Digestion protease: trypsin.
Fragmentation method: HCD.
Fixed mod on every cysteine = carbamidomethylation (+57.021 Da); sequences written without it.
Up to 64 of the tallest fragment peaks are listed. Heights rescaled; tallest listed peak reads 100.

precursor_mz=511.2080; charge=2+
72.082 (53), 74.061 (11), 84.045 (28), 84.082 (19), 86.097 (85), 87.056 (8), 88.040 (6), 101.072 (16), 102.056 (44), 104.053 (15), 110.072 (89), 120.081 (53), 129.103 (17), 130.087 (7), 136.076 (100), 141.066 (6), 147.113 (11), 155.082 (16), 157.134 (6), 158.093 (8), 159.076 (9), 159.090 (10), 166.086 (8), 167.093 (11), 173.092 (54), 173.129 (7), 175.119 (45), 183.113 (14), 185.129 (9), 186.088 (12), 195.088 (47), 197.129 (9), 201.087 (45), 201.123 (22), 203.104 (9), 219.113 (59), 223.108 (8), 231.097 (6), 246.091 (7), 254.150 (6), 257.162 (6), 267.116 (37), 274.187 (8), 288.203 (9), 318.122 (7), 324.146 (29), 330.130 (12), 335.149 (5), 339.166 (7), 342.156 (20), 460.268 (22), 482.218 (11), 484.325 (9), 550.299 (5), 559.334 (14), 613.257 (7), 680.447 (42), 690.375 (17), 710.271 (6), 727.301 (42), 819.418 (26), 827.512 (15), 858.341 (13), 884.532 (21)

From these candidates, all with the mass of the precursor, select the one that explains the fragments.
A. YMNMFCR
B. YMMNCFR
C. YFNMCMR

Best fit: A
Matched ions (b and y): 6 for A, 4 for B and 2 for C.

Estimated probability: 99%
Identified fragments:
- 87.056: immonium N
- 104.053: immonium M
- 120.081: immonium F
- 136.076: immonium Y
- 158.093: y1-NH3
- 175.119: y1
- 267.116: a2
- 318.122: y2-NH3
- 335.149: y2
- 482.218: y3
- 613.257: y4
- 710.271: y5-NH3
- 727.301: y5
- 858.341: y6
Probably co-isolated: HGFPVPVLR/2 at m/z 511.30, with b2 195.088, y2 288.203, b3 342.156, y4 484.325, y6 680.447, y7 827.512, y8 884.532